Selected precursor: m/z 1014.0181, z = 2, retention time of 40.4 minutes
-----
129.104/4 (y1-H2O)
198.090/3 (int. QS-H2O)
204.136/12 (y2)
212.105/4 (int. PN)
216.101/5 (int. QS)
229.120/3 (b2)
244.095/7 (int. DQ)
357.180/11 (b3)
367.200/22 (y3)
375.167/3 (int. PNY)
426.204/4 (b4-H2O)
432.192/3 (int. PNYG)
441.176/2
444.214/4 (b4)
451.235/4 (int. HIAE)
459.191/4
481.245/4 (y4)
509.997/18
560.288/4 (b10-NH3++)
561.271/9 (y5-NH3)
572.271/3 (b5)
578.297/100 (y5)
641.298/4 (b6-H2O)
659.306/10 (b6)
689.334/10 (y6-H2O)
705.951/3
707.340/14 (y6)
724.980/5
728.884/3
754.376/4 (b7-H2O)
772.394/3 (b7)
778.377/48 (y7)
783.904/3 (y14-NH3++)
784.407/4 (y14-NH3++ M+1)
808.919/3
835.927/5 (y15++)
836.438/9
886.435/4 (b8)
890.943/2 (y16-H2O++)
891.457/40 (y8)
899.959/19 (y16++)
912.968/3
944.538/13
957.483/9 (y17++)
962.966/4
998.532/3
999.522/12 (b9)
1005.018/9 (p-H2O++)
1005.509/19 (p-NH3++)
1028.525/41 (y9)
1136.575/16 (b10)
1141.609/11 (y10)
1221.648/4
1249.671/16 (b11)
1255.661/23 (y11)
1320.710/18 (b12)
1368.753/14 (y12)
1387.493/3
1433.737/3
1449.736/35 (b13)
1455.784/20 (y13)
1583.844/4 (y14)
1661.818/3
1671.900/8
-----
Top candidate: IDQSQSLNIHIAEPNYGK
Probability: 99%
Modifications: none | Elemental formula: C88H139N25O30 | Theoretical neutral mass: 2026.0120 Da | Share of listed intensity explained: 87% | Backbone bonds with an ion: 16 of 17 | Precursor neutral mass: 2026.022 Da | Stretches of unproven order: G17-K18

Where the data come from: Sampled organism(s): Homo sapiens. How were the ions fragmented? By HCD.